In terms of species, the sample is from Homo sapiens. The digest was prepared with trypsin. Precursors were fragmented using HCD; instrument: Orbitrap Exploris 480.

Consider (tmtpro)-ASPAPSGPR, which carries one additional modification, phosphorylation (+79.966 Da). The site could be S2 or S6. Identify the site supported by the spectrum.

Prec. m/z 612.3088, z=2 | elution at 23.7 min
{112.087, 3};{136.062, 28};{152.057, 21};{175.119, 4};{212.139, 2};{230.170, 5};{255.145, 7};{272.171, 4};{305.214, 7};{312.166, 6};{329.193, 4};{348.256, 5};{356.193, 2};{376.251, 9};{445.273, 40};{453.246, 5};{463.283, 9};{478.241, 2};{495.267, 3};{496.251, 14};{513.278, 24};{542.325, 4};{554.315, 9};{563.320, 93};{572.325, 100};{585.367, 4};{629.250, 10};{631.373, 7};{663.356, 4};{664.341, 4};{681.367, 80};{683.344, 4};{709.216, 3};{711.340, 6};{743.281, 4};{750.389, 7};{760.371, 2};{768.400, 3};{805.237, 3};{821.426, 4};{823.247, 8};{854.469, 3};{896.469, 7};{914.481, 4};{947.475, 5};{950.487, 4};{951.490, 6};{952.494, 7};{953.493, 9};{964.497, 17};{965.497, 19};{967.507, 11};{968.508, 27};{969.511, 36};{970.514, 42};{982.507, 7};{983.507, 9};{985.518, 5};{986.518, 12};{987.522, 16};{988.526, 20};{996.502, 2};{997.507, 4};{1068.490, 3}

The answer is S2, corresponding to (tmtpro)-AS(ph)PAPSGPR. y5 at 513.278, y7 at 681.367 and b4 at 711.340: consistent with S2, not with S6.

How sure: secure
Fragment assignments: 112.087 [Imm-R-NH3] | 175.119 [y1] | 255.145 [y2-NH3] | 272.171 [y2] | 305.214 [intact tag] | 312.166 [y3-NH3] | 329.193 [y3] | 348.256 [a1] | 376.251 [b1] | 445.273 [b2-H3PO4] | 495.267 [y5-H2O] | 496.251 [y5-NH3] | 513.278 [y5] | 542.325 [b3-H3PO4] | 563.320 [precursor-H3PO4 2+] | 663.356 [y7-H2O] | 664.341 [y7-NH3] | 681.367 [y7] | 683.344 [a4] | 711.340 [b4] | 750.389 [y8-H3PO4] | 854.469 [b7-H3PO4]